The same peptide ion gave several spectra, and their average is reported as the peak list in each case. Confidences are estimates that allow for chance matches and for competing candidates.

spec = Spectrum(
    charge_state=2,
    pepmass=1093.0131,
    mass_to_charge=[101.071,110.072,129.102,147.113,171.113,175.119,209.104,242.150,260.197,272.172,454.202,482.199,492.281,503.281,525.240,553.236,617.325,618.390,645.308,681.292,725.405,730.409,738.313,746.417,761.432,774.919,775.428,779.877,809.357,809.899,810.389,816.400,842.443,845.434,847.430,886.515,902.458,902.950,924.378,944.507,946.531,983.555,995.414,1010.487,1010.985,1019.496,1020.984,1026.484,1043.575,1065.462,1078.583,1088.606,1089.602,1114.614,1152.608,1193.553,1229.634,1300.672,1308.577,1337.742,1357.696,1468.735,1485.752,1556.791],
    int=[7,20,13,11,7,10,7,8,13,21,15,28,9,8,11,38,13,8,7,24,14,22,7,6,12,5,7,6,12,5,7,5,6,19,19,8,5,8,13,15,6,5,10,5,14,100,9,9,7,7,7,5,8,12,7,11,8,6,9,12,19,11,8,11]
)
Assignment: M(ox)SEQHAQGADAVVDLNNELK
Confidence: 0.99
Elemental formula: C89H145N27O35S
Calculated mass: 2184.0117 Da
Backbone bonds with an ion: 16 of 19
Source protein: Lysine--tRNA ligase (lysS, P0A8N3)
Protein positions: 1-20
Peak annotations:
147.11,y1
260.20,y2
503.28,y4
617.33,y5
730.41,y6
845.43,y7
944.51,y8
1043.58,y9
1114.61,y10
1229.63,y11
1300.67,y12
1357.70,y13
1485.75,y14
1556.79,y15
847.43,y16(2+)
1019.50,y19(2+)
129.10,y1-H2O
1468.74,y14-NH3
902.46,y17-H2O(2+)
902.95,y17-NH3(2+)
1010.49,y19-H2O(2+)
171.11,AV internal
209.10,HA internal
482.20,SEQH internal
101.07,immonium Q
110.07,immonium H

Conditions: The sample comes from Escherichia coli. Peptides were fragmented with HCD.